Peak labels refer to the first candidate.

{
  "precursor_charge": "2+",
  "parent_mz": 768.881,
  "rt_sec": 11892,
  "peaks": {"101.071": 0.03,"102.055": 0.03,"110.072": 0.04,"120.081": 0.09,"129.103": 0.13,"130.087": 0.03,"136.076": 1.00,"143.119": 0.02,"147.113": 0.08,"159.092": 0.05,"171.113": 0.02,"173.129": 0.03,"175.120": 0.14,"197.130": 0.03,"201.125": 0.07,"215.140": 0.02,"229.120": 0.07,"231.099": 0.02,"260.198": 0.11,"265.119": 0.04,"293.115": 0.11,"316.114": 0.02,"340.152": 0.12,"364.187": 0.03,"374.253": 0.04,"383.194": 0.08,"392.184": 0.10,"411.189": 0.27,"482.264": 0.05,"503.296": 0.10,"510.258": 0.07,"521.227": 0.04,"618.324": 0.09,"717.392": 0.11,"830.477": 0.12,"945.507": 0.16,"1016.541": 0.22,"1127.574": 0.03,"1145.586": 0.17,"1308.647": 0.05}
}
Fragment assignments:
| m/z | ion |
|---|---|
| 102.055 | immonium E |
| 136.076 | immonium Y |
| 175.120 | y1 |
| 201.125 | a2 |
| 229.120 | b2 |
| 265.119 | int YE-CO |
| 293.115 | int YE |
| 316.114 | int EAD |
| 364.187 | a3 |
| 374.253 | y3 |
| 392.184 | b3 |
| 503.296 | y4 |
| 521.227 | b4 |
| 618.324 | y5 |
| 717.392 | y6 |
| 830.477 | y7 |
| 945.507 | y8 |
| 1016.541 | y9 |
| 1127.574 | y10-H2O |
| 1145.586 | y10 |
| 1308.647 | y11 |
Best hit: [Formyl]-SLYEADLVDEAKR
Est. probability: 55%
Lower-ranked matches: S[Formyl]LYEADLVDEAKR, probability 30%
Precursor neutral mass: 1535.747 Da

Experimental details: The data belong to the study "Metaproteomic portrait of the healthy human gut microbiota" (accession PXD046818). The sample: organism: human gut metagenome; material: feces; clinical group: healthy. The sample was digested using trypsin. Fragmentation was carried out by HCD, with orbitrap as the instrument.